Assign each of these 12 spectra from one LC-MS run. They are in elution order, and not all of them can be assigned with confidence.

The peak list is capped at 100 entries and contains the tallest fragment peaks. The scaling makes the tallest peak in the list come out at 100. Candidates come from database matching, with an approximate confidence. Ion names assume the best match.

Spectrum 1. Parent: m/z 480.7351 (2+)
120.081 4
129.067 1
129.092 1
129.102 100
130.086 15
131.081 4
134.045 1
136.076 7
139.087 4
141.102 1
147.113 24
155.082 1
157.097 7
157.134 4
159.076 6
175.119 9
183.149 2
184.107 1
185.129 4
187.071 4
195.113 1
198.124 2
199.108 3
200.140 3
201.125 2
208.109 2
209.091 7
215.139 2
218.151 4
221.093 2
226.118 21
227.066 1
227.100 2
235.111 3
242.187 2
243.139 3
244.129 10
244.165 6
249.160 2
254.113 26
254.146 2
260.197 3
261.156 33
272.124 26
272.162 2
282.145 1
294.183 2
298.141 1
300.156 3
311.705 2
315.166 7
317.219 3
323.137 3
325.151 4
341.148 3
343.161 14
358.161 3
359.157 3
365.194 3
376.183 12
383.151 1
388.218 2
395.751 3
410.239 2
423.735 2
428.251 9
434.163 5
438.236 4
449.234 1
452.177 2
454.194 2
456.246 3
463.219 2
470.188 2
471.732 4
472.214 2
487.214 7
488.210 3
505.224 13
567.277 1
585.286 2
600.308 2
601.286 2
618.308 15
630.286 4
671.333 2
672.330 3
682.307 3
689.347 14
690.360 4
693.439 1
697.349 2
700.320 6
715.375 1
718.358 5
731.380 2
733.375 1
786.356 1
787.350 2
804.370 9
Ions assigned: 129.102 a1 | 130.086 y1-NH3 | 147.113 y1 | 157.097 b1 | 157.134 AL-CO internal | 159.076 DA-CO internal | 185.129 AL internal | 187.071 DA internal | 244.129 a2 | 254.113 b2-H2O | 261.156 y2 | 272.124 b2 | 300.156 DAL internal | 315.166 a3 | 325.151 b3-H2O | 343.161 b3 | 358.161 LED internal | 359.157 y3-NH3 | 376.183 y3 | 428.251 a4 | 438.236 b4-H2O | 456.246 b4 | 471.732 p-H2O(2+) | 487.214 y4-H2O | 505.224 y4 | 567.277 b5-H2O | 585.286 b5 | 601.286 y5-NH3 | 618.308 y5 | 671.333 y6-H2O | 682.307 b6-H2O | 689.347 y6 | 700.320 b6 | 786.356 y7-H2O | 787.350 y7-NH3 | 804.370 y7
Top hit: [+27.9949]-KDALEDNK
Match probability: 0.90

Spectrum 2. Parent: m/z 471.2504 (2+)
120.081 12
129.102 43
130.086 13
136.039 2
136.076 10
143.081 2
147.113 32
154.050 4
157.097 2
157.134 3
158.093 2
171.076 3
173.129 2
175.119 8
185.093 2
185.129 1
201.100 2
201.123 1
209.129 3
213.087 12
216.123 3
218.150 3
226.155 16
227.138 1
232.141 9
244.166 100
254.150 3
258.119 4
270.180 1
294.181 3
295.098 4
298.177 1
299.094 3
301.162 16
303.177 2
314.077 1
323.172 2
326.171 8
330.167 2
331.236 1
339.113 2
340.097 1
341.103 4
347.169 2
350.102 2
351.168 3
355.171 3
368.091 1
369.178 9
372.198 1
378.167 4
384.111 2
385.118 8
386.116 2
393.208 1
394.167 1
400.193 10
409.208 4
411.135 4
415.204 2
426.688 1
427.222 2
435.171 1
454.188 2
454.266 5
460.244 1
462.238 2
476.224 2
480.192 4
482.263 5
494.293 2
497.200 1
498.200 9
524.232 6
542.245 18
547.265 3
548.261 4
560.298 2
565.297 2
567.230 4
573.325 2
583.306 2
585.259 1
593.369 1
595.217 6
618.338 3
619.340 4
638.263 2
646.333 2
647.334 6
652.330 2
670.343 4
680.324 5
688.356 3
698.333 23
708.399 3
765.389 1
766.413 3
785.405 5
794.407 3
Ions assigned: 129.102 a1 | 130.086 y1-NH3 | 147.113 y1 | 157.097 b1 | 185.093 PD-CO internal | 213.087 PD internal | 226.155 a2 | 227.138 y2-NH3 | 244.166 y2 | 254.150 b2 | 326.171 PDL internal | 330.167 DLT internal | 351.168 b3-H2O | 369.178 b3 | 393.208 y7(2+) | 427.222 PDLT internal | 454.266 a4 | 460.244 y4 | 462.238 p-H2O(2+) | 482.263 b4 | 542.245 PDLTD internal | 565.297 b5-H2O | 573.325 y5 | 583.306 b5 | 670.343 y6-H2O | 680.324 b6-H2O | 688.356 y6 | 698.333 b6 | 785.405 y7
Top hit: [+27.9949]-KPDLTDPK
Match probability: 0.90

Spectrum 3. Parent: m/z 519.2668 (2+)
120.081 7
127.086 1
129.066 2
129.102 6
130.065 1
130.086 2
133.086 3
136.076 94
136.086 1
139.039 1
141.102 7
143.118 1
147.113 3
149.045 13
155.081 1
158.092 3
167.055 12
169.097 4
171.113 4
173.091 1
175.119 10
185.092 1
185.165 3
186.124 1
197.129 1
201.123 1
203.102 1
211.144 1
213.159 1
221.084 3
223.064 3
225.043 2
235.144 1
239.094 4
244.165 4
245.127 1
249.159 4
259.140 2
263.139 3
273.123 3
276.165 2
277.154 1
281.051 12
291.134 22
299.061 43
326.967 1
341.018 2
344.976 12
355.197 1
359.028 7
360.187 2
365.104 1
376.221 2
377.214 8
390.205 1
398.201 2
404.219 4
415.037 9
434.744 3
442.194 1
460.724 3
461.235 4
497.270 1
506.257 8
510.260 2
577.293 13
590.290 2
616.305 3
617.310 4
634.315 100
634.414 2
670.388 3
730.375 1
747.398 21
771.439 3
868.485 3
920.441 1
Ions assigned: 129.066 GA internal | 136.076 imm. Y | 143.118 LG-CO internal | 158.092 y1-NH3 | 171.113 LG internal | 175.119 y1 | 185.092 TT-H2O internal | 203.102 TT internal | 249.159 YL-CO internal | 259.140 y2-NH3 | 263.139 a2 | 273.123 b2-H2O | 276.165 y2 | 277.154 YL internal | 291.134 b2 | 360.187 y3-NH3 | 376.221 a3 | 377.214 y3 | 404.219 b3 | 461.235 b4 | 506.257 y4 | 510.260 p-H2O(2+) | 577.293 y5 | 616.305 y6-H2O | 634.315 y6 | 730.375 y7-NH3 | 747.398 y7
Top hit: [+27.9949]-VYLGAETTR
Match probability: 0.85

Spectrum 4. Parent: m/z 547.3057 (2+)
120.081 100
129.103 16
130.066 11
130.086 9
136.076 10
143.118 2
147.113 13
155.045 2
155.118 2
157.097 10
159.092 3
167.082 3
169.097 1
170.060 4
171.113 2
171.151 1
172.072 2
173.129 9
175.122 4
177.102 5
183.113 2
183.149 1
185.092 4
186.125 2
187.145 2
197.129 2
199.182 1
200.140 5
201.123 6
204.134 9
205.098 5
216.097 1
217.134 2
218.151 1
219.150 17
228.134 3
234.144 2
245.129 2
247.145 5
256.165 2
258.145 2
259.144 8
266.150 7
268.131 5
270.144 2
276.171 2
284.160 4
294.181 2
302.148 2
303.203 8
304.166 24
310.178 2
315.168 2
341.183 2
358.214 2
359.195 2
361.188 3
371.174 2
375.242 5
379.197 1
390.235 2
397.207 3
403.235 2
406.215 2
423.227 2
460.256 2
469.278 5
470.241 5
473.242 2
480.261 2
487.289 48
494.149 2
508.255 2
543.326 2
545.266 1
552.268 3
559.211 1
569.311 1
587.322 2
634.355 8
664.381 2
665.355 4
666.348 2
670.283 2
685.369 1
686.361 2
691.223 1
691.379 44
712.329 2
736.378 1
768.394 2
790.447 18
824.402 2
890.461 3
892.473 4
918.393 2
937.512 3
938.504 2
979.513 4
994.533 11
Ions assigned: 120.081 imm. F | 129.103 y1-H2O | 130.086 y1-NH3 | 147.113 y1 | 173.129 a2 | 183.113 b2-H2O | 201.123 b2 | 276.171 y2-H2O | 294.181 y2 | 315.168 b3 | 423.227 y3 | 552.268 y4 | 665.355 y5 | 892.473 y7 | 979.513 y8
Top hit: ISNLIEEFK picked at isotope +1
Match probability: 0.90

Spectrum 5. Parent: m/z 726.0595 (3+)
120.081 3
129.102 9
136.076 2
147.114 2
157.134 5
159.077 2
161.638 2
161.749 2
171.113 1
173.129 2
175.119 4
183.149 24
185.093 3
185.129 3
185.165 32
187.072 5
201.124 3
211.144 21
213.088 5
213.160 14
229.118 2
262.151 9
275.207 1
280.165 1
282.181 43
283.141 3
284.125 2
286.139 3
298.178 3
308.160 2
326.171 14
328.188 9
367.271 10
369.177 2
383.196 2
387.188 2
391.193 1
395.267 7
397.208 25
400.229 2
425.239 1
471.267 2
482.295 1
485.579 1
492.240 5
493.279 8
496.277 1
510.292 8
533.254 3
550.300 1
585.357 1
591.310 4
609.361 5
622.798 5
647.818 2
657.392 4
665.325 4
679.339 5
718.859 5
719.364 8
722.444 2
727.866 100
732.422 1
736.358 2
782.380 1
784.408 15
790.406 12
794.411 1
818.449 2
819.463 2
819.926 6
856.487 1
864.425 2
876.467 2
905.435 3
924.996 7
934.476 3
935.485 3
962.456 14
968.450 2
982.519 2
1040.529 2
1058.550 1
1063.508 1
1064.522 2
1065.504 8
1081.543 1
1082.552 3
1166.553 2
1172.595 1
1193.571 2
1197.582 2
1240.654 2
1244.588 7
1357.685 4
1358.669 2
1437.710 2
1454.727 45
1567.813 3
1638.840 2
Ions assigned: 157.134 LA-CO internal | 159.077 DA-CO internal | 173.129 VT-CO internal | 175.119 y1 | 183.149 PL-CO internal | 185.093 DP-CO internal | 185.129 LA internal | 185.165 a2 | 187.072 DA internal | 201.124 VT internal | 211.144 PL internal | 213.088 DP internal | 213.160 b2 | 229.118 LD internal | 262.151 y2 | 282.181 PLA internal | 283.141 D[-18.0106]GK internal | 308.160 PID[-18.0106] internal | 326.171 LDP internal | 328.188 b3 | 391.193 y3 | 395.267 PLAI internal | 397.208 DPLA internal | 425.239 b4 | 492.240 y4 | 493.279 PID[-18.0106]GK internal | 550.300 PID[-18.0106]GKG internal | 591.310 y5 | 609.361 b6 | 622.798 y12(2+) | 679.339 y13(2+) | 718.859 y14-H2O(2+) | 719.364 y6 | 722.444 b7 | 727.866 y14(2+) | 784.408 y15(2+) | 790.406 y7 | 819.926 y16(2+) | 876.467 y17(2+) | 905.435 y8 | 924.996 y18(2+) | 962.456 y9 | 1244.588 y12 | 1357.685 y13 | 1437.710 y14-NH3 | 1454.727 y14 | 1567.813 y15 | 1638.840 y16
Top hit: VLDPLAIPID[-18.0106]GKGDAQVTESR
Match probability: 0.90

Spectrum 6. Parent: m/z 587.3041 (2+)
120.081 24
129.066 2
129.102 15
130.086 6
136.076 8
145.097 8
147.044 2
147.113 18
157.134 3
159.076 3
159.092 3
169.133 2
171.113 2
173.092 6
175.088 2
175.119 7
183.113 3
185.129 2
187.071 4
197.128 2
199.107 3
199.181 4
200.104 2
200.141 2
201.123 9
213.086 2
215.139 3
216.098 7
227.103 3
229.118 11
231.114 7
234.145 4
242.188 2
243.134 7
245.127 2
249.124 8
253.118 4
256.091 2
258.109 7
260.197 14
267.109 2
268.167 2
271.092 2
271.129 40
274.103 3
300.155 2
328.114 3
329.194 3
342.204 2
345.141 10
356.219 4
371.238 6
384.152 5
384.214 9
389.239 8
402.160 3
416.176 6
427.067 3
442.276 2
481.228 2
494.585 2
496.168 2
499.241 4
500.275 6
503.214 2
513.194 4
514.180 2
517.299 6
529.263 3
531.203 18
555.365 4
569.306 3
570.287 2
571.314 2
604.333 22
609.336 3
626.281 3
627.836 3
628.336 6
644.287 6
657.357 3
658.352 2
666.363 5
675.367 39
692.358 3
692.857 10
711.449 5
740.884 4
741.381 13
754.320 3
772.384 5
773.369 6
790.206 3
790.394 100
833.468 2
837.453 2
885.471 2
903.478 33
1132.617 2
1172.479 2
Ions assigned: 129.102 y1-H2O | 130.086 y1-NH3 | 147.113 y1 | 159.076 AS internal | 187.071 DA internal | 201.123 ID-CO internal | 216.098 SQ internal | 229.118 ID internal | 242.188 y2-H2O | 243.134 a2 | 253.118 b2-H2O | 256.091 DAS-H2O internal | 258.109 QE internal | 260.197 y2 | 271.129 b2 | 274.103 DAS internal | 300.155 IDA internal | 342.204 IID internal | 345.141 SQE internal | 356.219 a3 | 384.214 b3 | 389.239 y3 | 402.160 DASQ internal | 416.176 ASQE internal | 481.228 b4-H2O | 499.241 b4 | 500.275 y4-NH3 | 517.299 y4 | 604.333 y5 | 657.357 y6-H2O | 675.367 y6 | 772.384 y7-H2O | 773.369 y7-NH3 | 790.394 y7 | 885.471 y8-H2O | 903.478 y8
Top hit: [+27.9949]-EIIDASQELK
Match probability: 0.85

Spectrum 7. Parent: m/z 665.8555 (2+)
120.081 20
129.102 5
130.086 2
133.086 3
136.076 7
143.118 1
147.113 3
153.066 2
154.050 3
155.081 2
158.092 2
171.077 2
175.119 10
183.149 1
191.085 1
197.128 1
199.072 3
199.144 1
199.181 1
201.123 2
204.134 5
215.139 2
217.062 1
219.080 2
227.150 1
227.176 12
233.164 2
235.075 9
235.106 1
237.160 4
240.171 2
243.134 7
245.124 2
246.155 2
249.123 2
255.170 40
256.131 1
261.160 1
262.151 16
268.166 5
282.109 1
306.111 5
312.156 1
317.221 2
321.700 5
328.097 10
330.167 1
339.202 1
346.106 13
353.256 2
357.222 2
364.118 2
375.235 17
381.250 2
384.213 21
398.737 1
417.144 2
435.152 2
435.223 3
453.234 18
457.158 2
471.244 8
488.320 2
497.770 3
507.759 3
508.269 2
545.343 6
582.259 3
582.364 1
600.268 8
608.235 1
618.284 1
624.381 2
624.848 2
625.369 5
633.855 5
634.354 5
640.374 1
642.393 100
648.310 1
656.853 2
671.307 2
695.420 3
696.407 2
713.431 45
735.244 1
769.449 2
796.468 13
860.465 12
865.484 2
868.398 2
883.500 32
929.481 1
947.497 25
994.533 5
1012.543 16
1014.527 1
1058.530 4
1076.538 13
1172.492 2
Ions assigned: 155.081 PG internal | 158.092 y1-NH3 | 175.119 y1 | 191.085 M[+15.9949]A-CO internal | 201.123 IS internal | 215.139 IE-CO internal | 219.080 M[+15.9949]A internal | 227.176 a2 | 235.075 SM[+15.9949] internal | 237.160 b2-H2O | 243.134 IE internal | 245.124 y2-NH3 | 255.170 b2 | 262.151 y2 | 268.166 PGI internal | 306.111 SM[+15.9949]A internal | 312.156 IES-H2O internal | 321.700 y6(2+) | 330.167 IES internal | 339.202 APGI internal | 346.106 ESM[+15.9949]-H2O internal | 357.222 y7(2+) | 364.118 ESM[+15.9949] internal | 375.235 y3 | 381.250 PGII internal | 384.213 b3 | 435.152 ESM[+15.9949]A internal | 453.234 b4-H2O | 471.244 b4 | 488.320 y4 | 545.343 y5 | 600.268 b5-H2O | 618.284 b5 | 624.381 y6-H2O | 625.369 y6-NH3 | 633.855 p-CH4SO(2+) | 634.354 p-CH4SO(2+) isotope | 642.393 y6 | 656.853 p-H2O(2+) | 671.307 b6-H2O | 695.420 y7-H2O | 696.407 y7-NH3 | 713.431 y7 | 796.468 y8-CH4SO | 860.465 y8 | 883.500 y9-CH4SO | 929.481 y9-H2O | 947.497 y9 | 1012.543 y10-CH4SO | 1058.530 y10-H2O | 1076.538 y10
Top hit: [+27.9949]-LIESM[+15.9949]APGIISR
Match probability: 0.85

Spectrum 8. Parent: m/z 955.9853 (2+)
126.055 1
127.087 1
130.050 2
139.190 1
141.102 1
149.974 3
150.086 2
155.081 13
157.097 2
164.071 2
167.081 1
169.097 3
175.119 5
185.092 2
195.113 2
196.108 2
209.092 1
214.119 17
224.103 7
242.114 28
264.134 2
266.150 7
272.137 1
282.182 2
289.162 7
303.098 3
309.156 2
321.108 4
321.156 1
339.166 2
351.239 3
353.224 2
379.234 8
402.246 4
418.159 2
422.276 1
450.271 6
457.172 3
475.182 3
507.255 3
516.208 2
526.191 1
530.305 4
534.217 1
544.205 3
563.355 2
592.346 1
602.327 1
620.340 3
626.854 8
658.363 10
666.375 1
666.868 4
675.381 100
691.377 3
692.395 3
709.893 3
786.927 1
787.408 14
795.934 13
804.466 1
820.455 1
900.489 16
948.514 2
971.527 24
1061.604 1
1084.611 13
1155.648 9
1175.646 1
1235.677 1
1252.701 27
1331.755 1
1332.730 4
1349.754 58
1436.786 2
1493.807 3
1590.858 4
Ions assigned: 127.087 PG-CO internal | 141.102 PA-CO internal | 155.081 PG internal | 157.097 SP-CO internal | 164.071 a1 | 167.081 SP-H2O internal | 169.097 PA internal | 175.119 y1 | 185.092 SP internal | 195.113 PP internal | 224.103 PGS-H2O internal | 242.114 PGS internal | 266.150 PPA internal | 272.137 y2-NH3 | 282.182 PAL internal | 289.162 y2 | 303.098 b2-H2O | 321.108 b2 | 339.166 PGSP internal | 379.234 PPAL internal | 402.246 y3 | 418.159 b3 | 450.271 PPALA internal | 457.172 b4-H2O | 475.182 b4 | 507.255 PGSPPA internal | 530.305 y4 | 544.205 b5-H2O | 563.355 PPALAL internal | 626.854 y11(2+) | 658.363 y5 | 666.375 y12-H2O(2+) | 666.868 y12-NH3(2+) | 675.381 y12(2+) | 709.893 y13-H2O(2+) | 786.927 y15-H2O(2+) | 787.408 y6 | 795.934 y15(2+) | 900.489 y7 | 971.527 y8 | 1084.611 y9 | 1155.648 y10 | 1235.677 y11-NH3 | 1252.701 y11 | 1331.755 y12-H2O | 1332.730 y12-NH3 | 1349.754 y12 | 1436.786 y13 | 1493.807 y14 | 1590.858 y15
Top hit: [+27.9949]-YEPGSPPALALEQQINR
Match probability: 0.60

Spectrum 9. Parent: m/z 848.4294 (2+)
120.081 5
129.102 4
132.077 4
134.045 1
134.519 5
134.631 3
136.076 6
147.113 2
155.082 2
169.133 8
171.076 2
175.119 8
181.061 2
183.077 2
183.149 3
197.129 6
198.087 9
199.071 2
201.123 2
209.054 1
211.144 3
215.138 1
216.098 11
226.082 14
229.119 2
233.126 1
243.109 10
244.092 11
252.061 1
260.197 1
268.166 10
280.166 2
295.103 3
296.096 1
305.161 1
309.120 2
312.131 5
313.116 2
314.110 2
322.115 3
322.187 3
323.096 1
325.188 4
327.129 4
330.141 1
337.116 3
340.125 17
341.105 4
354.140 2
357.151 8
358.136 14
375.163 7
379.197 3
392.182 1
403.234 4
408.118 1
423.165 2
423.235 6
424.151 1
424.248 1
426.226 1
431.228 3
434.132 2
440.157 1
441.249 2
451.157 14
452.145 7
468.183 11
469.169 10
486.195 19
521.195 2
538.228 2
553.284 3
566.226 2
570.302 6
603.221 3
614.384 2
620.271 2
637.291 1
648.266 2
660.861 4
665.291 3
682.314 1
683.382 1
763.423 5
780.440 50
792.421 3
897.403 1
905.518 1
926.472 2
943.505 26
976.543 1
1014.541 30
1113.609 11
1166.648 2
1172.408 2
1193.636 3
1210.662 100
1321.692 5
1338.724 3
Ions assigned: 120.081 imm. F | 136.076 imm. Y | 169.133 PV-CO internal | 175.119 y1 | 183.149 PI-CO internal | 197.129 PV internal | 211.144 PI internal | 216.098 a2 | 226.082 b2-H2O | 243.109 NQ internal | 244.092 b2 | 268.166 PVA internal | 305.161 y2-NH3 | 322.187 y2 | 325.188 QPV internal | 330.141 a3 | 340.125 b3-H2O | 358.136 b3 | 423.235 y3 | 431.228 PVAY internal | 468.183 b4-H2O | 469.169 b4-NH3 | 486.195 b4 | 566.226 b5-NH3 | 570.302 y4 | 660.861 y11-H2O(2+) | 665.291 b6-NH3 | 682.314 b6 | 683.382 y5 | 780.440 y6 | 926.472 y7-NH3 | 943.505 y7 | 1014.541 y8 | 1113.609 y9 | 1193.636 y10-NH3 | 1210.662 y10 | 1321.692 y11-NH3 | 1338.724 y11
Top hit: [+27.9949]-NTNQPVAYPIFTFR
Match probability: 0.75
Could also be: NT[+27.9949]NQPVAYPIFTFR (0.05)

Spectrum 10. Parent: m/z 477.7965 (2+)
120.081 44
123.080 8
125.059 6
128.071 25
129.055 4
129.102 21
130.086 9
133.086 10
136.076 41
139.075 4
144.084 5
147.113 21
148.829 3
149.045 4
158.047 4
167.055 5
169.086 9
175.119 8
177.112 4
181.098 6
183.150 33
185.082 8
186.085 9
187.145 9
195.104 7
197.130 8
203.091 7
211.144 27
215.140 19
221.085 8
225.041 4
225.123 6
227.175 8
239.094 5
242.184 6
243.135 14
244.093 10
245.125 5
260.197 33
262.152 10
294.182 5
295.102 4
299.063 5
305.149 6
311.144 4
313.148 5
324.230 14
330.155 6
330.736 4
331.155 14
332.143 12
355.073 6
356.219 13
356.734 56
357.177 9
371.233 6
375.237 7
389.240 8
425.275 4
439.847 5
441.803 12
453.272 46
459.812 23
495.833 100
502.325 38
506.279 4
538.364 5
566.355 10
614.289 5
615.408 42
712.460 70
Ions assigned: 129.102 y1-H2O | 130.086 y1-NH3 | 147.113 y1 | 215.140 a2 | 225.123 b2-H2O | 243.135 b2 | 260.197 y2 | 324.230 IPL internal | 356.219 LLE internal | 356.734 y6(2+) | 371.233 y3-H2O | 389.240 y3 | 425.275 a4 | 453.272 b4 | 502.325 y4 | 538.364 a5 | 566.355 b5 | 615.408 y5 | 712.460 y6
Top hit: [+27.9949]-TIPLLEIK
Match probability: 0.85

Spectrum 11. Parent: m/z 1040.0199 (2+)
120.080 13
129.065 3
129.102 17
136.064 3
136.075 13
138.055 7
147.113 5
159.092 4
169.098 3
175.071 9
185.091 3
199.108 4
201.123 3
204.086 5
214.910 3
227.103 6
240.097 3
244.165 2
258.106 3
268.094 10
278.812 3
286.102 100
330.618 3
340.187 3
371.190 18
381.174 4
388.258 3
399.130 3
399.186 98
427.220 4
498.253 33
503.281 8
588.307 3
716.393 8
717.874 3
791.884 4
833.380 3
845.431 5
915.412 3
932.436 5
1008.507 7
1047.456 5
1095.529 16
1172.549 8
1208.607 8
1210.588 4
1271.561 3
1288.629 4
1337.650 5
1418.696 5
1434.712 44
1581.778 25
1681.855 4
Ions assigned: 120.080 imm. F | 129.102 y1-H2O | 136.075 imm. Y | 147.113 y1 | 199.108 PE-CO internal | 201.123 IS internal | 227.103 PE internal | 258.106 a2 | 268.094 b2-H2O | 286.102 b2 | 340.187 PEI internal | 371.190 a3 | 381.174 b3-H2O | 388.258 y3 | 399.186 b3 | 427.220 PEIS internal | 498.253 b4 | 503.281 y4 | 716.393 y6 | 845.431 y7 | 1008.507 y8 | 1095.529 y9 | 1208.607 y10 | 1337.650 y11 | 1434.712 y12 | 1581.778 y13
Top hit: [+27.9949]-EQLVFPEISYENVDQIK
Match probability: 0.90

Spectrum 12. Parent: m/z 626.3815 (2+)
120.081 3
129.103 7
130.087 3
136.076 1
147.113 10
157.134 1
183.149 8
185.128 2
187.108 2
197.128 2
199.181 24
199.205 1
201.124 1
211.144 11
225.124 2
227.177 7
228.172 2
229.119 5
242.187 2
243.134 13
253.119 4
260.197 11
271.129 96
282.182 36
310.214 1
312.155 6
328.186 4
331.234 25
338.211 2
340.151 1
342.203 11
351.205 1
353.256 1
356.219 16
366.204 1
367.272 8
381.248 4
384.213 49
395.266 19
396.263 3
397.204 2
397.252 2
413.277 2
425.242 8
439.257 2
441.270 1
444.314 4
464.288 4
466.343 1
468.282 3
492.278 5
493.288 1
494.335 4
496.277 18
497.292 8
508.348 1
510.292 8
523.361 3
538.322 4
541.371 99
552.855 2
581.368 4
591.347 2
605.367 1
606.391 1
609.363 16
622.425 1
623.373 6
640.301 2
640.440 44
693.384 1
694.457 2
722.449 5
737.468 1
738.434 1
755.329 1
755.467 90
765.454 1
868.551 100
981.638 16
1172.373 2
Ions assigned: 129.103 y1-H2O | 130.087 y1-NH3 | 147.113 y1 | 157.134 LA-CO internal | 183.149 PL-CO internal | 185.128 LA internal | 197.128 VP internal | 199.181 II-CO internal | 201.124 ID-CO internal | 211.144 PL internal | 227.177 II internal | 229.119 ID internal | 242.187 y2-H2O | 243.134 a2 | 253.119 b2-H2O | 260.197 y2 | 271.129 b2 | 282.182 PLA internal | 310.214 VPL internal | 312.155 DVP internal | 328.186 IDV internal | 331.234 y3 | 342.203 IID internal | 356.219 a3 | 366.204 b3-H2O | 381.248 VPLA internal | 384.213 b3 | 395.266 PLAL internal | 425.242 IDVP internal | 441.270 IIDV internal | 444.314 y4 | 497.292 b4 | 541.371 y5 | 640.440 y6 | 693.384 b6-H2O | 738.434 y7-NH3 | 755.467 y7 | 868.551 y8 | 981.638 y9
Top hit: [+27.9949]-EIIIDVPLALK
Match probability: 0.75
Could also be: [+27.9949]-EIILDVPLALK (0.15)

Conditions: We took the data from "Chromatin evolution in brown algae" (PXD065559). The study surveys histone post-translational modifications across brown algae and an outgroup to trace chromatin evolution. Histones from fertile gametophytes of several species were profiled by mass spectrometry to identify modifications, alongside ChIP-seq and RNA-seq. Nuclei isolation and acid extraction of histones, TCA precipitation, short run on 14% SDS-PAGE, in-gel trypsin digestion; nanoLC-MS/MS on C18 with Orbitrap Astral (DDA, HCD) or Orbitrap Exploris 480. Recorded for this sample: organism: Undaria pinnatifida; medium: Provasoli enriched seawater; extract: acid-extracted histones, in-gel trypsin digest; method: Orbitrap Astral, data-dependent acquisition. Digestion enzyme: trypsin. Precursor fragmentation: HCD.